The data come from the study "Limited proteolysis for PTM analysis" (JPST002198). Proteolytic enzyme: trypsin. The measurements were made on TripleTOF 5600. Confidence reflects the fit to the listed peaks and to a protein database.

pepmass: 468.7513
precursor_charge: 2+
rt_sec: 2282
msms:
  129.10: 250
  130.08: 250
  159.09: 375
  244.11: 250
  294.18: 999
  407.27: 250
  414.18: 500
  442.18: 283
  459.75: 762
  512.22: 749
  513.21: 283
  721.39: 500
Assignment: QSGWALFK
Confidence: 90%
Runners-up: none
Molecular formula: C45H65N11O11; Calculated mass: 935.4865 Da; Cleavages seen: 3 of 7; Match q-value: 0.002; Protein's organism: Escherichia coli; Neutral mass: 935.488 Da; Order not fixed by the main ion series: Q1-S2, G3-A5, F7-K8
Peaks accounted for:
- 129.10: y1-H2O
- 159.09: imm W
- 244.11: internal-GW
- 294.18: y2
- 407.27: y3
- 459.75: precursor-H2O++
- 512.22: b5-H2O
- 513.21: b5-NH3
- 721.39: y6